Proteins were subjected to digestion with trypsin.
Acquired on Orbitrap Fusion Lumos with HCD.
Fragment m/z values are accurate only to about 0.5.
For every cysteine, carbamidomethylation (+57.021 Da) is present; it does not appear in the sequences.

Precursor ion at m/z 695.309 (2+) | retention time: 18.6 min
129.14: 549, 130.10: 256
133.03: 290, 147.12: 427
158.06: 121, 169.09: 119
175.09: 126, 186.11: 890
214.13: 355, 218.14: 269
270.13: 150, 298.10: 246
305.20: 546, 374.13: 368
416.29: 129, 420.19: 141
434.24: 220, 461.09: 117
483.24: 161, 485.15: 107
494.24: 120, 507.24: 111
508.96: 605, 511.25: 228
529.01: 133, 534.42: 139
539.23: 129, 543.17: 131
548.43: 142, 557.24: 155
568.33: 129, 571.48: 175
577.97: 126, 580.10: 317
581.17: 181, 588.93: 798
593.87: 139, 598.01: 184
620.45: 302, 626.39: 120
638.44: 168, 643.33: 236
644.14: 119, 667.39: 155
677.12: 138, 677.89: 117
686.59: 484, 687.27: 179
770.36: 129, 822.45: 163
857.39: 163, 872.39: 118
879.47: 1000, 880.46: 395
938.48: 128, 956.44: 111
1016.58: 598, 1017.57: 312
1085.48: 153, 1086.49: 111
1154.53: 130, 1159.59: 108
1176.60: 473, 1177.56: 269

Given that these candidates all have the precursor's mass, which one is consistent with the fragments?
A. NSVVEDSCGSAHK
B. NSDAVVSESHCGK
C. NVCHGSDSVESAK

Answer: C (NVCHGSDSVESAK). Totals of matched b and y ions: 5 for A, 3 for B and 21 for C.

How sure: firm
Fragment matches: y1 +K at 147.12 | y2 +A at 218.14 | y3 +S at 305.20 | y4 +E at 434.24 | y6 +SV at 620.45 | y8 +SD at 822.45 | y9 +G at 879.47 | y10 +H at 1016.58 | y10(2+) at 508.96 | y11 +C at 1176.60 | y11(2+) at 588.93 | y12(2+) +V at 638.44 | b2 +NV at 214.13 | b3 +C at 374.13 | b4 +H at 511.25 | b5 +G at 568.33 | b7 +SD at 770.36 | b8 +S at 857.39 | b9 +V at 956.44 | b10 +E at 1085.48 | y1-18 at 129.14 | b4-17 at 494.24 | b9-18 at 938.48 | b11-18 at 1154.53 | a2 at 186.11 | a4 at 483.24 | parent-18(2+) at 686.59 | y9 M+1 at 880.46 | y10 M+1 at 1017.57 | b10 M+1 at 1086.49 | y11 M+1 at 1177.56